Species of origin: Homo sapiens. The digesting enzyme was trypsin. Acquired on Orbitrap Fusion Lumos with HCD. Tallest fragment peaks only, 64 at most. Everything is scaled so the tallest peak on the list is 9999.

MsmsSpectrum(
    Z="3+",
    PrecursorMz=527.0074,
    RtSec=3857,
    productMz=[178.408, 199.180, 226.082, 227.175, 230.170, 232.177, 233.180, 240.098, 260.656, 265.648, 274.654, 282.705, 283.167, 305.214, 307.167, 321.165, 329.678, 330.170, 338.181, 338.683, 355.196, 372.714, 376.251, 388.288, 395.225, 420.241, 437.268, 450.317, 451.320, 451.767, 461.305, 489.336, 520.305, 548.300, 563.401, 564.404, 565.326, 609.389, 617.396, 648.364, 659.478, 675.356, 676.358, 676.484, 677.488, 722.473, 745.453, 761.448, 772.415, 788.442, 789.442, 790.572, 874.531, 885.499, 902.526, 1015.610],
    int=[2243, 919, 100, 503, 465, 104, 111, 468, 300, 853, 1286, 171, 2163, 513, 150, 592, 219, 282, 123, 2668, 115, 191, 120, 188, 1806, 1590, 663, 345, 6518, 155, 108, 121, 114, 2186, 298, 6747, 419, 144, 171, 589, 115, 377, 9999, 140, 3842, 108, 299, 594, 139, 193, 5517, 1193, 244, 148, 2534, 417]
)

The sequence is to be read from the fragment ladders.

In neutral form, the 3+ precursor at m/z 527.0074 has a mass of 1578.000 Da.

y ladder (C-terminus first), start = water + proton (19.018):
y1 451.320: +432.302 = K(+304.21)
y2 564.404: +113.084 = L/I
y3 677.488: +113.084 = L/I
y4 790.572: +113.084 = L/I
What remains between the final y ion and the whole peptide (MH+)? 788.44 = a gap (residues unknown)

Reading from the N-terminal end, the b series starts at a proton (1.007):
b1 420.241: +419.234 = D with the terminal +304.21
b2 548.300: +128.059 = Q
b3 676.358: +128.058 = Q
b4 789.442: +113.084 = L/I
b5 902.526: +113.084 = L/I
b6 1015.610: +113.084 = L/I
Gap from the last b ion to MH+ - H2O: 545.39 = a gap (could be K(+304.21) + L/I, in either order)

The peptide matched here is (+304.21)-DQQLLLLK(+304.21); its mass is calculated as 1578.000 Da. The masses do not tell L from I, so that choice is not read from the ladders.

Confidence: near certain
Fragment assignments: 199.180 internal LL-CO; 227.175 internal LL; 282.705 y_2^2+; 305.214 intact tag; 420.241 b_1; 451.320 y_1; 520.305 a_2; 548.300 b_2; 564.404 y_2; 648.364 a_3; 659.478 y_3-H2O; 676.358 b_3; 677.488 y_3; 761.448 a_4; 772.415 b_4-NH3; 789.442 b_4; 790.572 y_4; 874.531 a_5; 885.499 b_5-NH3; 902.526 b_5; 1015.610 b_6